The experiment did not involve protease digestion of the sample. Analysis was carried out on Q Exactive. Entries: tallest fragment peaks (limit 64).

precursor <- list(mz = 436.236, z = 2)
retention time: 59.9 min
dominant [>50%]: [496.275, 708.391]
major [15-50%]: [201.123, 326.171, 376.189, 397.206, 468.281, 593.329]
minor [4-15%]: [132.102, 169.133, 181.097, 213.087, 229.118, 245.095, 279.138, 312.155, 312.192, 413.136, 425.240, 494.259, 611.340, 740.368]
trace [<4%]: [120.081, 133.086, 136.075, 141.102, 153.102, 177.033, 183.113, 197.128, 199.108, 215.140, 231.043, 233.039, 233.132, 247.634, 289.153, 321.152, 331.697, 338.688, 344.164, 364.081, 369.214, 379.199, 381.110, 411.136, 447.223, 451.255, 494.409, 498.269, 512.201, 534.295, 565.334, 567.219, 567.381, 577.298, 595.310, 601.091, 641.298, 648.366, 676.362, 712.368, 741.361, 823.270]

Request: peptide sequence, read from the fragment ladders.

Precursor neutral mass is 870.457 Da (m/z 436.236, charge state 2+).

Here is the y series, read from the C-terminus and starting from water plus a proton (19.018):
y1 132.102: +113.084 = L/I
y2 279.138: +147.036 = M(+15.99)
y3 376.189: +97.051 = P
y4 447.223: +71.034 = A
From the last y ion to the whole peptide (MH+): 424.24 = residues left unassigned

Beginning at a proton (1.007), read the b ions from the N-terminus:
b2 197.128: +196.121 = a gap that could be P + V
b3 312.155: +115.027 = D
b4 425.240: +113.085 = L/I
b5 496.275: +71.035 = A
b6 593.329: +97.054 = P
b7 740.368: +147.039 = M(+15.99)
End of the b ladder to MH+ - H2O: 113.09 = L/I

From these steps alone: {196.121}DLAPM[+15.9949]L. L = Leu or Ile.

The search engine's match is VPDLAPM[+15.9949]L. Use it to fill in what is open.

Gap 196.121 -> VP (196.121)
The whole peptide comes to 870.452 Da, against 870.457 measured.

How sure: very strong, 99%
Peak labels:
y1: 132.102
a2: 169.133
b2: 197.128
y2-CH4SO: 215.140
y2: 279.138
b3: 312.155
y3-CH4SO: 312.192
int(PDL): 326.171
y3: 376.189
int(PDLA): 397.206
b4: 425.240
y4: 447.223
a5: 468.281
int(PDLAP): 494.259
b5: 496.275
a6: 565.334
b6: 593.329
y6-CH4SO: 611.340
int(PDLAPM[+15.9949]): 641.298
b7-CH4SO: 676.362
y7-CH4SO: 708.391
a7: 712.368
b7: 740.368